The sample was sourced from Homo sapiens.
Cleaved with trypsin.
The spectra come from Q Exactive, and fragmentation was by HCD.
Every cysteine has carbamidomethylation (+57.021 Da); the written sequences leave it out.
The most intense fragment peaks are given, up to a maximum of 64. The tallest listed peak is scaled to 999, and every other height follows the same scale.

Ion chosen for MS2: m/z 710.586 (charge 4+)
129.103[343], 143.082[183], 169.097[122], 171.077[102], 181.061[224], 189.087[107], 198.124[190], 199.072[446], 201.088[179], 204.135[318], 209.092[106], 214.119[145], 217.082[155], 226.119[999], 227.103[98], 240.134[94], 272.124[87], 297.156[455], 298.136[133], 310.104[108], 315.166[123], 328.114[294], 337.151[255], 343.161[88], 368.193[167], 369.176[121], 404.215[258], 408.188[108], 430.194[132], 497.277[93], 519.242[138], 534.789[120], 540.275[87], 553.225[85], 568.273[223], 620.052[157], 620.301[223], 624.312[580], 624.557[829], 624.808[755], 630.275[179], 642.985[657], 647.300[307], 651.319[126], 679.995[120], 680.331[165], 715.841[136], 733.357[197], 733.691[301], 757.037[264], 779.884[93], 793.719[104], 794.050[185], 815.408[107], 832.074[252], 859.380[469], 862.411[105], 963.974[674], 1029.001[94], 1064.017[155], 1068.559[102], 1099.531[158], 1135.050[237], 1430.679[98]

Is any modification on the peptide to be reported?
Modifications to report: none.

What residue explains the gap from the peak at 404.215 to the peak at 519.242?
The peaks are 115.027 apart, matching aspartate (D) with residue mass 115.027.

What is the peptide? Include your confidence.
ESEPQAAAEPAEAKEGKEKPDQDAEGK - 0.99

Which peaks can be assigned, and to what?
y1-H2O 129.103, internal AA 143.082, internal PA 169.097, a2 189.087, internal PQ-CO 198.124, b2-H2O 199.072, internal AE 201.088, y2 204.135, internal EP-H2O 209.092, internal AAA 214.119, b2 217.082, internal PQ 226.119, internal EP 227.103, internal AAE 272.124, internal PQA 297.156, y3-H2O 315.166, b3-H2O 328.114, internal AAAE 343.161, internal PQAA 368.193, internal AAEP 369.176, y4 404.215, y8²⁺ 430.194, y5 519.242, b5-H2O 553.225, internal PQAAAE 568.273, y6-NH3 630.275, y18³⁺ 642.985, y6 647.300, y12²⁺ 651.319, y13²⁺ 715.841, y21³⁺ 733.357, y21³⁺ M+1 733.691, y22³⁺ 757.037, y14²⁺ 779.884, y15²⁺ 815.408, y24³⁺ 832.074, y8 859.380, b17²⁺ 862.411, y18²⁺ 963.974, y20²⁺ 1064.017, y21²⁺ 1099.531, y22²⁺ 1135.050, y13 1430.679

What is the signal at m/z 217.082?
The peak at m/z 217.082 belongs to b2, i.e. the first 2 residues (ES), charge 1+.

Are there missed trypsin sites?
Number missed: 2, directly after K14 and K17.